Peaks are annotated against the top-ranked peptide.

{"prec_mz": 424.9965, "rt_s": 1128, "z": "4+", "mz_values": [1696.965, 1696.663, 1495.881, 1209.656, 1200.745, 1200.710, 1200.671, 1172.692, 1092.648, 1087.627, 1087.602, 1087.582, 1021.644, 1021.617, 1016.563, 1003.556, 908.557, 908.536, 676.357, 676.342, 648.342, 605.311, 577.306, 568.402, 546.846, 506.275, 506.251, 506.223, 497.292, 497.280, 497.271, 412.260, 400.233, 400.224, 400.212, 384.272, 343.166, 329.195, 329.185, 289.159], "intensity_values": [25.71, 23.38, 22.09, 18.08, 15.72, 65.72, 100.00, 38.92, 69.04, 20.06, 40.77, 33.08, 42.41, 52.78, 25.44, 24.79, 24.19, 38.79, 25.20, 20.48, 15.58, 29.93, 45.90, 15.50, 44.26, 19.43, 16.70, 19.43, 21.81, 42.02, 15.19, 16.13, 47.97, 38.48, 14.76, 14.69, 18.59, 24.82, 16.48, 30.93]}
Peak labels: 329.20 = y3 +GPR; 400.23 = y4 +A; 497.28 = y5 +P; 908.54 = y9; 1021.62 = y10 +I; 1092.65 = y11 +A; 546.85 = y11^2+; 343.17 = b3 +ADR; 605.31 = b5 +YV; 676.34 = b6 +A; 1016.56 = b9 +IAR; 1087.60 = b10 +A; 1200.67 = b11 +L; 577.31 = a5; 648.34 = a6; 1172.69 = a11; 1696.97 = precursor
Putative peptide: ADRYVAIARALPAGPR, firm
Modified residues: none
Molecular formula: C75H125N25O20
Calculated monoisotopic mass: 1695.9533 Da
Precursor mass error: +2.1 ppm
Share of listed intensity explained: 55%
Backbone bonds with an ion: 9 of 15
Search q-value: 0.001
Protein: C-C chemokine receptor type 10 (CCR10, P46092)
Organism: Homo sapiens
Precursor neutral mass: 1695.957 Da
Residues whose order the peaks leave open: A1-R3, Y4-V5, A8-R9, G14-R16

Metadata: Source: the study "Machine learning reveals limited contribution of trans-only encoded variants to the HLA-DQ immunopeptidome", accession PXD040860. Sampled organism(s): Homo sapiens. Experimental condition: run type: fraction series; strain: IHW09043; material: HLA-homozygous B lymphoblastoid cells; medium: RPMI with 15% fetal bovine serum and sodium pyruvate; extract: HLA-DQ-bound peptides (SPVL3 antibody affinity eluate); fraction: RP-HPLC fraction 20. Note that the peptides were measured with no protease digestion. Spectra were acquired on TripleTOF 5600.